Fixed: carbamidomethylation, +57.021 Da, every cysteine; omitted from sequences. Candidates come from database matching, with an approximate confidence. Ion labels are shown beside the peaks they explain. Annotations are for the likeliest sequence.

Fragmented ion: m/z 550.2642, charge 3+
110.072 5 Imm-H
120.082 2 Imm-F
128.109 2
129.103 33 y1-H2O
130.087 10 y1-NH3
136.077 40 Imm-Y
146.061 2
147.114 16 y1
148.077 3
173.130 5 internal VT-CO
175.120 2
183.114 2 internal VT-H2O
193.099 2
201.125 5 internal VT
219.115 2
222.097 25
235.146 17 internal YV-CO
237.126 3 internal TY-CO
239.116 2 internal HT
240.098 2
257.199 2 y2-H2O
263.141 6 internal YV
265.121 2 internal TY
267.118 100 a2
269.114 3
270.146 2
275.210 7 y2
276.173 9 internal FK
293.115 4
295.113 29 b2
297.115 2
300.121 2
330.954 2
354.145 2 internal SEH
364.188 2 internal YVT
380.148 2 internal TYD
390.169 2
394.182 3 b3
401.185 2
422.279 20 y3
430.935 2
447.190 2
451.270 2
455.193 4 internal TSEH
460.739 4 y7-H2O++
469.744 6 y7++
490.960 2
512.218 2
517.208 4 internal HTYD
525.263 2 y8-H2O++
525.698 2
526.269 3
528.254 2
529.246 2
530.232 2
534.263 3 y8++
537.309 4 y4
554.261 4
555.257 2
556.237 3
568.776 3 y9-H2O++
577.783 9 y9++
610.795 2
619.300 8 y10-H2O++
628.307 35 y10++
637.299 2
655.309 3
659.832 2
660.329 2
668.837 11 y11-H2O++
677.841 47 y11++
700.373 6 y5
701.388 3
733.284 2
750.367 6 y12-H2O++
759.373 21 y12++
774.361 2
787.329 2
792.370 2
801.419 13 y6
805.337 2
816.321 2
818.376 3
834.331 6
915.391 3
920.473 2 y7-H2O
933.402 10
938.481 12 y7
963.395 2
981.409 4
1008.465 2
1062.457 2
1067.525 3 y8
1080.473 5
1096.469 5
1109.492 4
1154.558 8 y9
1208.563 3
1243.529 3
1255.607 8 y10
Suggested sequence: MYVTSEHTYDFKK
Estimated probability: 0.99
Modifications: none
Chemical formula: C75H109N17O23S
Theoretical neutral mass: 1647.7603 Da
Protein match: Ribonucleoside-diphosphate reductase large subunit (RRM1, P23921)
Location: 453-465
Taxon: Homo sapiens
Order not fixed by the main ion series: none

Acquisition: Source organism: Homo sapiens. The fragments were produced by HCD.